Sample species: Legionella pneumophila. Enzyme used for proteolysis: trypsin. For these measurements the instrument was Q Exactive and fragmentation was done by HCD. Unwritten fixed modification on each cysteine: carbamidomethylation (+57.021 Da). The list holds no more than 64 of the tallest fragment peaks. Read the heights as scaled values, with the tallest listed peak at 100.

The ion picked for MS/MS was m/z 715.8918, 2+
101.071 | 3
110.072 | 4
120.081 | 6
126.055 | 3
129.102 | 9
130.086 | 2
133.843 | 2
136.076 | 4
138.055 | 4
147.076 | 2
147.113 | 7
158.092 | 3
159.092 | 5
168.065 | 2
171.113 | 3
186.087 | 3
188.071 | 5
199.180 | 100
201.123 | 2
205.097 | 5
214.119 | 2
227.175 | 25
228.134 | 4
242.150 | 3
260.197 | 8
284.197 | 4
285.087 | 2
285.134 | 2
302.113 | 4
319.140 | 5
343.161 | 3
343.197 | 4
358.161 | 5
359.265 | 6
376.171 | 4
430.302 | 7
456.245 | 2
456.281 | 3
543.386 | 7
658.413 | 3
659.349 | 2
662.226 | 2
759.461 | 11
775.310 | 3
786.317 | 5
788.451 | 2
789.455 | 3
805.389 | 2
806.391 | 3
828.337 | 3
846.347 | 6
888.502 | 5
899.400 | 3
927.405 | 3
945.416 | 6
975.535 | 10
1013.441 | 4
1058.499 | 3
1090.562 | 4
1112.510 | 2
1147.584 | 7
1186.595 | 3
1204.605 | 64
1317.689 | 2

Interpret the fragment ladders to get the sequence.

A neutral mass of 1429.769 Da follows from the precursor at m/z 715.8918 with charge 2+.

y ions in order from the C-terminus, measured from water plus a proton (19.018):
y1 147.113: +128.095 = K
y2 260.197: +113.084 = L/I
y3 359.265: +99.068 = V
y4 430.302: +71.037 = A
y5 543.386: +113.084 = L/I
y6 658.413: +115.027 = D
y7 759.461: +101.048 = T
y8 888.502: +129.041 = E
y9 975.535: +87.033 = S
y10 1090.562: +115.027 = D
y11 1147.584: +57.022 = G
y12 1204.605: +57.021 = G
y13 1317.689: +113.084 = L/I
From: last y ion; to: whole peptide (MH+); difference: 113.09 = L/I

b series from the N-terminal end, starting value H+ (1.007):
b2 227.175: +226.168 = possibly L/I + L/I
b3 284.197: +57.022 = G
b5 456.245: +172.048 = a mass that would fit D + G

Matched to LIGGDSETDLAVLK, 1429.766 Da calc. The masses do not tell L from I, so that choice is not read from the ladders.

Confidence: confident, 99%
Matched peaks: a2+ 199.180, y12+ 1204.605, b2+ 227.175, y7+ 759.461, y9+ 975.535, y1-H2O+ 129.102, y2+ 260.197, y5+ 543.386, y4+ 430.302, y1+ 147.113, y11+ 1147.584, y3+ 359.265, y8+ 888.502, y10+ 1090.562, b3+ 284.197, IGG internal 228.134, y6+ 658.413, IGGD internal 343.161, y12-H2O+ 1186.595, IG internal 171.113, y1-NH3+ 130.086, b5+ 456.245, y13++ 659.349, y13+ 1317.689